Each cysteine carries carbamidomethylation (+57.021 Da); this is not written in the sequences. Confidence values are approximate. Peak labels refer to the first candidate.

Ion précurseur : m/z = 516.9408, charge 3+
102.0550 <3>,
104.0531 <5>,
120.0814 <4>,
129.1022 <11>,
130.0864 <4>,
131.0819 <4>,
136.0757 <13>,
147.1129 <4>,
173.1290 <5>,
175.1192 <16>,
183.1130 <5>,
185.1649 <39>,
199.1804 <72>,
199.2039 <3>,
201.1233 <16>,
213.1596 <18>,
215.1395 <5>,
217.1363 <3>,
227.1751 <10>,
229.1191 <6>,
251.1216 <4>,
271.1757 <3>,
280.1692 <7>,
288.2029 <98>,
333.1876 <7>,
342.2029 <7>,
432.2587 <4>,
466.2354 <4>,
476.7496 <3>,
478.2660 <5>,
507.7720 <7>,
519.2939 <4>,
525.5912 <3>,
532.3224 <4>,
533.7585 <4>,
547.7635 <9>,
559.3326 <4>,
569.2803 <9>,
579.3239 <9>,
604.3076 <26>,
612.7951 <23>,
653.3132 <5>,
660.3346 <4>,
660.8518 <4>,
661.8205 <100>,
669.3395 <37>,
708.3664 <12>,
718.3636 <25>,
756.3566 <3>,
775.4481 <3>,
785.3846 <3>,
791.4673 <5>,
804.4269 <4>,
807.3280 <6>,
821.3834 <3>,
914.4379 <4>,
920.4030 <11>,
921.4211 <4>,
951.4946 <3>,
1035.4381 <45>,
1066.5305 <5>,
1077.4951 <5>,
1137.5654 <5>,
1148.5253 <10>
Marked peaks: 661.8205 -> y10(2+) | 288.2029 -> y2 | 199.1804 -> a2 | 604.3076 -> y9(2+) | 718.3636 -> y11(2+) | 175.1192 -> y1 | 201.1233 -> int. ID-CO | 136.0757 -> imm Y | 227.1751 -> b2 | 547.7635 -> y8(2+) | 280.1692 -> y4(2+) | 342.2029 -> b3 | 229.1191 -> int. ID | 653.3132 -> y10-NH3(2+) | 1077.4951 -> y8-NH3 | 466.2354 -> y7(2+) | 559.3326 -> y4 | 914.4379 -> y7-NH3 | 271.1757 -> y2-NH3 | 785.3846 -> y6-NH3 | 102.0550 -> imm E
ID: LIDLYEQDRDIR
Probability correct: 99%
Modifications: none | Molecular formula: C67H109N19O23 | Calculated mass: 1547.7944 Da | Precursor mass error: +4.0 ppm | Intensity explained: 55% | Backbone bonds with an ion: 8 of 11 | Precursor neutral mass: 1547.801 Da | Order not fixed by the main ion series: E6-D8, R9-D10
Likely co-fragmented peptide: LVLSADDKEFVGTR (3+), giving 213.1596 -> b2 | 333.1876 -> y3 | 432.2587 -> y4 | 579.3239 -> y5 | 708.3664 -> y6 | 951.4946 -> y8

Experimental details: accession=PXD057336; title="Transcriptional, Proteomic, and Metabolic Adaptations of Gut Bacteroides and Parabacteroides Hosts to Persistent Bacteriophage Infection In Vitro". The digestion used trypsin. Acquired on Orbitrap Exploris 480 with HCD.